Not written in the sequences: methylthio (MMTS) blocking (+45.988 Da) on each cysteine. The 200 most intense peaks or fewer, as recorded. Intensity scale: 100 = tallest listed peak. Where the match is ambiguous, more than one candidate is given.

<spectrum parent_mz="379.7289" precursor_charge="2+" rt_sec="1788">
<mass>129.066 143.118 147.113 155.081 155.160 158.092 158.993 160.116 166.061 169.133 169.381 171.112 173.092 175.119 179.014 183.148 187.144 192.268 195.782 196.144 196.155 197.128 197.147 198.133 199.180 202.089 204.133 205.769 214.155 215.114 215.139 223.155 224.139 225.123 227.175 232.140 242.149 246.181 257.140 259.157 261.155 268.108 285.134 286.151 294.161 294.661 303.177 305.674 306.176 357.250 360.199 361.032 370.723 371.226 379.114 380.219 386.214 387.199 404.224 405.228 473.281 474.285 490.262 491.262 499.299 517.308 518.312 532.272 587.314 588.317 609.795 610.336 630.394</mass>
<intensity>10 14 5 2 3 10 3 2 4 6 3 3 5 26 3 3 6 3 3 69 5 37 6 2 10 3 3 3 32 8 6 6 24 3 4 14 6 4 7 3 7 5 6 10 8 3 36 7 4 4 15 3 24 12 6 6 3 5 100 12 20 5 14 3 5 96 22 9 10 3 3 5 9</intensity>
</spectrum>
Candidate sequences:
  QIITAGR: high, 99%
Theoretical neutral mass: 757.4446 Da; Precursor mass error: -1.8 ppm; Backbone bonds with an ion: 6 of 6; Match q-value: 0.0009; Order taken from the database: none
Peak annotations:
mz,ion
175.119,y1
232.140,y2
303.177,y3
404.224,y4
517.308,y5
259.157,y5++
630.394,y6
242.149,b2
158.092,y1-NH3
215.114,y2-NH3
286.151,y3-NH3
386.214,y4-H2O
387.199,y4-NH3
499.299,y5-H2O
224.139,b2-H2O
225.123,b2-NH3
214.155,a2
370.723,parent-H2O++
129.066,int AG
155.081,int TA-H2O
173.092,int TA
187.144,int IT-CO
197.128,int IT-H2O
199.180,int II-CO
215.139,int IT
227.175,int II
198.133,int IT-H2O isotope
371.226,parent-H2O++ isotope
405.228,y4 isotope
518.312,y5 isotope

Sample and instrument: Organism of origin: Marchantia polymorpha. Cleavage enzyme: trypsin. Which instrument and fragmentation? Orbitrap Exploris 480 and HCD.